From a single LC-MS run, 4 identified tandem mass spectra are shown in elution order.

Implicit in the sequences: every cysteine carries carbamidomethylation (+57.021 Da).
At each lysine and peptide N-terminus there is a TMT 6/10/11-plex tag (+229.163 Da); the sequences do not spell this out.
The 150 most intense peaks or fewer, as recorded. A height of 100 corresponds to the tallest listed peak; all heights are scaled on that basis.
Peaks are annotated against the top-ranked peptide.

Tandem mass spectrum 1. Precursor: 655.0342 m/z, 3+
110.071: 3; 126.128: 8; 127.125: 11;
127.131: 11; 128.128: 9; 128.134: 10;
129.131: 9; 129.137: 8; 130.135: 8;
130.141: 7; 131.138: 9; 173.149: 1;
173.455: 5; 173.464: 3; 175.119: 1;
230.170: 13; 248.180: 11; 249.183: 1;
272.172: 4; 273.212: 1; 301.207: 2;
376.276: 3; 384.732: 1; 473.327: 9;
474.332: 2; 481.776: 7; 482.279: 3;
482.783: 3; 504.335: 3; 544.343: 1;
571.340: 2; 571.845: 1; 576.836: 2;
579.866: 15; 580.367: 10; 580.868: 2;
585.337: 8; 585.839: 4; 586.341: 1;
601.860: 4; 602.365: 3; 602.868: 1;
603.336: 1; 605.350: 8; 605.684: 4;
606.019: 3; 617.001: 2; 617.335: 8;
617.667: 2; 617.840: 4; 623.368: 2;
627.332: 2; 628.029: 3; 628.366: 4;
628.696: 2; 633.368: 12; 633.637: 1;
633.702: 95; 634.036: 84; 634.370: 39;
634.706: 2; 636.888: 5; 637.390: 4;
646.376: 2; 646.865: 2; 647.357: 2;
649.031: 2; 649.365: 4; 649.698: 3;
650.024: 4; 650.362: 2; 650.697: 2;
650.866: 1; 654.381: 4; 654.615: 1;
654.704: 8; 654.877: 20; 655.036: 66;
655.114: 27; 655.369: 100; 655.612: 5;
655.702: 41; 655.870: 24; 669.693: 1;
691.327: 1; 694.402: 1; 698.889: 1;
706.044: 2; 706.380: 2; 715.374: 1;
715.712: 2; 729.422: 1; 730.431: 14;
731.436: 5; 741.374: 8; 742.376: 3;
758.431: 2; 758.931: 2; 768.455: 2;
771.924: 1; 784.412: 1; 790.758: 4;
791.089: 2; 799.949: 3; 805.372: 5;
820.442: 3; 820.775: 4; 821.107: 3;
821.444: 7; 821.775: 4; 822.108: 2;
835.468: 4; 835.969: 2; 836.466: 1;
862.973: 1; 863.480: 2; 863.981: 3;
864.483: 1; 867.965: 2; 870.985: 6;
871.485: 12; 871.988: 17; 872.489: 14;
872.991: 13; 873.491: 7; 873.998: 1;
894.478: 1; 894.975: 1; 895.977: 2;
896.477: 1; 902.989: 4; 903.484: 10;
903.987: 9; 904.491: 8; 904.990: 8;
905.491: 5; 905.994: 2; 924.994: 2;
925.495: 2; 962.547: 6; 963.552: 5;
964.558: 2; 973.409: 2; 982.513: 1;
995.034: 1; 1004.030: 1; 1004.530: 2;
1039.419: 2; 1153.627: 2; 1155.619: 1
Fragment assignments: reporter ion = 126.128, reporter ion = 127.125, reporter ion = 127.131, reporter ion = 128.128, reporter ion = 128.134, reporter ion = 129.131, reporter ion = 129.137, reporter ion = 130.135, reporter ion = 130.141, reporter ion = 131.138, intact tag = 230.170, a1 = 273.212, b1 = 301.207, y1 = 376.276, y2 = 504.335, y5^2+ = 544.343, y6^2+ = 579.866, y6^2+ M+1 = 580.367, y6^2+ M+2 = 580.868, b7^2+ = 617.335, b7^2+ M+1 = 617.840, b4-64 = 627.332, precursor-64^3+ = 633.702, precursor-64^3+ M+1 = 634.036, precursor-64^3+ M+2 = 634.370, precursor-64^3+ M+3 = 634.706, y7^2+ = 636.888, y7^2+ M+1 = 637.390, precursor-18^3+ = 649.031, precursor-17^3+ = 649.365, precursor-17^3+ M+1 = 649.698, precursor^3+ = 655.036, precursor^3+ M+1 = 655.369, precursor^3+ M+2 = 655.702, b4 = 691.327, y8^2+ = 694.402, y4 = 730.431, y4 M+1 = 731.436, b5-64 = 741.374, b5-64 M+1 = 742.376, y9^2+ = 758.431, y9^2+ M+1 = 758.931, b5 = 805.372
Sequence: AM[+15.9949]QN[+0.9840]NAKPEQK
Est. probability: 0.95
Other possibilities: none
Mods: oxidation on M2 and deamidation on N4

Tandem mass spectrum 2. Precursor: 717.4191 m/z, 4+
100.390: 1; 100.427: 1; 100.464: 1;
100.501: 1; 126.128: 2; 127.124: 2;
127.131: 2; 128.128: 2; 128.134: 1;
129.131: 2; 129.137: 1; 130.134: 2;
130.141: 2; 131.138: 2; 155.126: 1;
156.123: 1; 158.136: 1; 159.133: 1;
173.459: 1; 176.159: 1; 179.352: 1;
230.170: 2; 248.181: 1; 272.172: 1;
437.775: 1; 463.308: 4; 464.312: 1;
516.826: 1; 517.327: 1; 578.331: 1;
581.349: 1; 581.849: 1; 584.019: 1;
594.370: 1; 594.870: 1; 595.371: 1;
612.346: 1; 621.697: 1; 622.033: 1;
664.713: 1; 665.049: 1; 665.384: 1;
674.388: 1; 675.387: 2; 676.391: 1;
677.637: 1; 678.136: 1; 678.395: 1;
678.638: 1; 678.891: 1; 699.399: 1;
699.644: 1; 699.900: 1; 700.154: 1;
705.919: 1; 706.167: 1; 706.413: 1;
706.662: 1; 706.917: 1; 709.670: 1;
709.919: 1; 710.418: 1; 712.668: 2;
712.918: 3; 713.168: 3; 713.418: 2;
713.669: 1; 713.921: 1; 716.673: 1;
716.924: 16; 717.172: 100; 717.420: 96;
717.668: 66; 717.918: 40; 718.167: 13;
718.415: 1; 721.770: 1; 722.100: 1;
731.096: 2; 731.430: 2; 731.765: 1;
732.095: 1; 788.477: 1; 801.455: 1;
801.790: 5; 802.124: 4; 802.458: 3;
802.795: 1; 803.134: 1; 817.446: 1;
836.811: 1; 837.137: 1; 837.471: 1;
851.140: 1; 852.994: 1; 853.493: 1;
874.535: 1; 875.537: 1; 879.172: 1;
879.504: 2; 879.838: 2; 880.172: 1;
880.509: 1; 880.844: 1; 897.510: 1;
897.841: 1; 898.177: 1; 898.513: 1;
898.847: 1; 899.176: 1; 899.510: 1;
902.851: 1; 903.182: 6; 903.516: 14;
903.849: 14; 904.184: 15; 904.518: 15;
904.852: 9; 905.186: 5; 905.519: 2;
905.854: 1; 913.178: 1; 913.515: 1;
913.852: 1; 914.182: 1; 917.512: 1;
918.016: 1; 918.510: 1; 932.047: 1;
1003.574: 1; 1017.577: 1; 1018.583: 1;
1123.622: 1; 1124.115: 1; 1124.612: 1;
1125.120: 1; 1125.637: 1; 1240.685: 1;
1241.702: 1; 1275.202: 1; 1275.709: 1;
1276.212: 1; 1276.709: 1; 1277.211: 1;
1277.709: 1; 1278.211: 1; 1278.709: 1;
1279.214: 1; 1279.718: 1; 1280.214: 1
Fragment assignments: reporter ion = 126.128, reporter ion = 127.124, reporter ion = 127.131, reporter ion = 128.128, reporter ion = 128.134, reporter ion = 129.131, reporter ion = 129.137, reporter ion = 130.134, reporter ion = 130.141, reporter ion = 131.138, intact tag = 230.170, b4^2+ = 437.775, y2 = 463.308, y2 M+1 = 464.312, y5^2+ = 516.826, y5^2+ M+1 = 517.327, y3 = 578.331, y6^2+ = 581.349, y6^2+ M+1 = 581.849, y10^3+ = 621.697, y10^3+ M+1 = 622.033, y11^3+ = 664.713, y11^3+ M+1 = 665.049, y11^3+ M+2 = 665.384, y4 = 675.387, y4 M+1 = 676.391, precursor-18^4+ = 712.668, precursor-17^4+ = 712.918, precursor-17^4+ M+1 = 713.168, precursor-17^4+ M+2 = 713.418, precursor-17^4+ M+3 = 713.669, precursor^4+ = 717.172, precursor^4+ M+1 = 717.420, precursor^4+ M+2 = 717.668, precursor^4+ M+3 = 717.918, b11^3+ = 731.096, b11^3+ M+1 = 731.430, b11^3+ M+2 = 731.765, b11^3+ M+3 = 732.095, b8^2+ = 788.477, b13^3+ = 801.790, b13^3+ M+1 = 802.124, b13^3+ M+2 = 802.458, b13^3+ M+3 = 802.795, b9^2+ = 852.994, b9^2+ M+1 = 853.493, b4 = 874.535, b4 M+1 = 875.537, b10^2+ = 917.512, b10^2+ M+1 = 918.016, b10^2+ M+2 = 918.510, y10^2+ = 932.047, b5 = 1003.574
Sequence: AKSEENTKEEKPDSK at M+1
Est. probability: 0.99
Other possibilities: none
Mods: only the fixed ones

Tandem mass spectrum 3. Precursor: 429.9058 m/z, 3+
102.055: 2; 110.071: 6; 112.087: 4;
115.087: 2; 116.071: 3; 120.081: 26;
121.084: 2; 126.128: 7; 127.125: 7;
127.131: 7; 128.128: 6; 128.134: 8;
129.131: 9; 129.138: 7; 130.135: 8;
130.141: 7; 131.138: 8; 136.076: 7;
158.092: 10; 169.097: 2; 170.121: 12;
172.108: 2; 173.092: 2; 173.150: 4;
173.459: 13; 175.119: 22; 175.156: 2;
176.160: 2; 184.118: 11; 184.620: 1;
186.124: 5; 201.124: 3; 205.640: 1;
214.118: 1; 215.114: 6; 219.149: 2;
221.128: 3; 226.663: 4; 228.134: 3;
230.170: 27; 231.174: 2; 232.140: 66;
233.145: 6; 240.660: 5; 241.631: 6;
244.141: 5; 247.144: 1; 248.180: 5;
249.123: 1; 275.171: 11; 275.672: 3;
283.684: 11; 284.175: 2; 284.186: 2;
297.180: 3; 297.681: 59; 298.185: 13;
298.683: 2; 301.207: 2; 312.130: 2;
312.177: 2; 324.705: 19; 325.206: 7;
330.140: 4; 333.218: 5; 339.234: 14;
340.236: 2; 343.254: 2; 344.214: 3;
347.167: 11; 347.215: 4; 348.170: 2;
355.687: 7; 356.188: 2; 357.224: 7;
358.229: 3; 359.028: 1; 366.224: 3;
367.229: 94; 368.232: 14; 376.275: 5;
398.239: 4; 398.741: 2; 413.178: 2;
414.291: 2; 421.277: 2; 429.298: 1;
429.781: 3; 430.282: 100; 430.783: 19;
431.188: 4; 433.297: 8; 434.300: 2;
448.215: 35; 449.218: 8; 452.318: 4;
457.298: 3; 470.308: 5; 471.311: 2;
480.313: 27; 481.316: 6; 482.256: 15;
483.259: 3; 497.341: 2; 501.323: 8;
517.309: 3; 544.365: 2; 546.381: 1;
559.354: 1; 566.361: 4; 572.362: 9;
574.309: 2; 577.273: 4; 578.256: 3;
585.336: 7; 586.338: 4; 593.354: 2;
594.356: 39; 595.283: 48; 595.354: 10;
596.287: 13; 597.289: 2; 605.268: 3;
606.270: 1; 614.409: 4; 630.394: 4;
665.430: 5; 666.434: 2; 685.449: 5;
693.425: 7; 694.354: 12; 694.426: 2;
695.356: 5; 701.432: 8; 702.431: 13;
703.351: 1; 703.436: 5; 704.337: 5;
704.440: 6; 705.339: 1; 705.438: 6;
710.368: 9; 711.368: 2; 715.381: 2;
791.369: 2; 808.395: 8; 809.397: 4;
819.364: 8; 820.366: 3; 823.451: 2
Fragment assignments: immonium H = 110.071, immonium R-17 = 112.087, immonium F = 120.081, immonium F M+1 = 121.084, reporter ion = 126.128, reporter ion = 127.125, reporter ion = 127.131, reporter ion = 128.128, reporter ion = 128.134, reporter ion = 129.131, reporter ion = 129.138, reporter ion = 130.135, reporter ion = 130.141, reporter ion = 131.138, y1-17 = 158.092, y1 = 175.119, b1^2+ = 184.118, b1^2+ M+1 = 184.620, NV-28 internal = 186.124, NV internal = 214.118, y2-17 = 215.114, VF-28 internal = 219.149, FT-28 internal = 221.128, IN internal = 228.134, intact tag = 230.170, intact tag M+1 = 231.174, y2 = 232.140, y2 M+1 = 233.145, b2^2+ = 240.660, VF internal = 247.144, FT internal = 249.123, b3^2+ = 297.681, b3^2+ M+1 = 298.185, y3-17 = 330.140, a1 = 339.234, a1 M+1 = 340.236, y3 = 347.167, b4^2+ = 347.215, y3 M+1 = 348.170, b1 = 367.229, b1 M+1 = 368.232, y4 = 448.215, y4 M+1 = 449.218, a2 = 452.318, b2 = 480.313, b2 M+1 = 481.316, a3 = 566.361, y5-18 = 577.273, y5-17 = 578.256, b3 = 594.356, y5 = 595.283, y5 M+1 = 596.287, y5 M+2 = 597.289, a4 = 665.430, a4 M+1 = 666.434, b4 = 693.425, y6 = 694.354, b4 M+1 = 694.426, y6 M+1 = 695.356, y7-17 = 791.369, y7 = 808.395, y7 M+1 = 809.397
Sequence: HINVFTN[+0.9840]GR
Est. probability: 0.99
Other possibilities: none
Mods: deamidation on N7

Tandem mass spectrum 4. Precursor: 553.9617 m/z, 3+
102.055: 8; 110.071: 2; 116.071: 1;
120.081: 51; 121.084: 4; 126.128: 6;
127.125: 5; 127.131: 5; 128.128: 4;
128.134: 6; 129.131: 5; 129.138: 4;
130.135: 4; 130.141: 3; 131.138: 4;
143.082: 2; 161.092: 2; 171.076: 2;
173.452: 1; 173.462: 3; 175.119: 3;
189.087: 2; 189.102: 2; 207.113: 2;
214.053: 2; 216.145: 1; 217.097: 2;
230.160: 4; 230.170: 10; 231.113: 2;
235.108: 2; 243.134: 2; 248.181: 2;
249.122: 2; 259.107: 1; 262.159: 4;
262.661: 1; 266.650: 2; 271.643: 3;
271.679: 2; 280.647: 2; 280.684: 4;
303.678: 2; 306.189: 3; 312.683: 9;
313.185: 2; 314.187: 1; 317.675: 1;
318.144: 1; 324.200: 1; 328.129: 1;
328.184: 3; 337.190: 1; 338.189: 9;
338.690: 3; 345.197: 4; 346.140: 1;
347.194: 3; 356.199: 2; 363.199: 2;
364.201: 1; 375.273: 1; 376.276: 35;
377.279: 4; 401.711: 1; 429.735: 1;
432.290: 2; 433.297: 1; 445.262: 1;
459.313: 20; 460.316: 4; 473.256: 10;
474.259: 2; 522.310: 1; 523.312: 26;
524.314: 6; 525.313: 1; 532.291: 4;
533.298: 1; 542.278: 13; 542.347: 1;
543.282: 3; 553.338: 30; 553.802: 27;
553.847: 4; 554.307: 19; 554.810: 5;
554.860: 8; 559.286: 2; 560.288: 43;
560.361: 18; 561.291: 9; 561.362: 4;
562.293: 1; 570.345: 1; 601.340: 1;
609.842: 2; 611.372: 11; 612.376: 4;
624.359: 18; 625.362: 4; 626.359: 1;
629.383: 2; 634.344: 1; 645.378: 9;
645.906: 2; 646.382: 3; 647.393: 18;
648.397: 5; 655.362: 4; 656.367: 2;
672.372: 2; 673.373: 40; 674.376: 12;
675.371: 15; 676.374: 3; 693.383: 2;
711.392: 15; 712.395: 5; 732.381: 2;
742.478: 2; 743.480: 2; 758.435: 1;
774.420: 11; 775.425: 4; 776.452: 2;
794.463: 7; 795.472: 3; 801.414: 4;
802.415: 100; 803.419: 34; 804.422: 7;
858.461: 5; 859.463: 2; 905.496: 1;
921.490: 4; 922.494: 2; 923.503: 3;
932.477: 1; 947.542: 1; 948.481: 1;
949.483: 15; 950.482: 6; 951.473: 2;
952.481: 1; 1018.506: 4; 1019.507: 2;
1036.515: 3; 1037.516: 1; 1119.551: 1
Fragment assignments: immonium E = 102.055, immonium F = 120.081, immonium F M+1 = 121.084, reporter ion = 126.128, reporter ion = 127.125, reporter ion = 127.131, reporter ion = 128.128, reporter ion = 128.134, reporter ion = 129.131, reporter ion = 129.138, reporter ion = 130.135, reporter ion = 130.141, reporter ion = 131.138, ST-28 internal = 161.092, ST-18 internal = 171.076, ST internal = 189.087, FS-28 internal = 207.113, FS-18 internal = 217.097, y2-64^2+ = 230.160, intact tag = 230.170, FS internal = 235.108, LE internal = 243.134, y2^2+ = 262.159, y2^2+ M+1 = 262.661, y3-64^2+ = 280.684, y3-18^2+ = 303.678, y3^2+ = 312.683, y3^2+ M+1 = 313.185, y4-64^2+ = 324.200, b1 = 345.197, y4-18^2+ = 347.194, y4^2+ = 356.199, y1 = 376.276, y1 M+1 = 377.279, y5^2+ = 429.735, a2 = 445.262, y2-64 = 459.313, y2-64 M+1 = 460.316, b2 = 473.256, b2 M+1 = 474.259, y2 = 523.312, y2 M+1 = 524.314, y2 M+2 = 525.313, a3 = 532.291, a3 M+1 = 533.298, b3-18 = 542.278, b3-18 M+1 = 543.282, b3 = 560.288, y3-64 = 560.361, b3 M+1 = 561.291, y3-64 M+1 = 561.362, b3 M+2 = 562.293, y3 = 624.359, y3 M+1 = 625.362, a4 = 645.378, a4 M+1 = 646.382, y4-64 = 647.393, y4-64 M+1 = 648.397, b4-18 = 655.362, b4-18 M+1 = 656.367, b4 = 673.373, b4 M+1 = 674.376, y4-18 = 693.383, y4 = 711.392, y4 M+1 = 712.395, a5 = 774.420, a5 M+1 = 775.425, y5-64 = 794.463, y5-64 M+1 = 795.472, b5 = 802.415, b5 M+1 = 803.419, b5 M+2 = 804.422, y5 = 858.461, y5 M+1 = 859.463, a6 = 921.490, a6 M+1 = 922.494, y6-64 = 923.503, b6 = 949.483, b6 M+1 = 950.482, b7-18 = 1018.506, b7-18 M+1 = 1019.507, b7 = 1036.515, b7 M+1 = 1037.516, b8-18 = 1119.551
Sequence: N[+0.9840]QSLEFSTM[+15.9949]K
Est. probability: 0.99
Other possibilities: none
Mods: deamidation on N1 and oxidation on M9

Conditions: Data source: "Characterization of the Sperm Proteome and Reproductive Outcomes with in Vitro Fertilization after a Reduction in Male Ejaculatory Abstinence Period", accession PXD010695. The sample was taken from Homo sapiens. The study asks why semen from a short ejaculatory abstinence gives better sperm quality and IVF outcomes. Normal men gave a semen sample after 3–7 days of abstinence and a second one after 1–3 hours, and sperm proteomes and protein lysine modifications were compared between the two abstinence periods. Proteins were subjected to digestion with trypsin. Spectra were acquired by HCD fragmentation; the instrument was Orbitrap Fusion.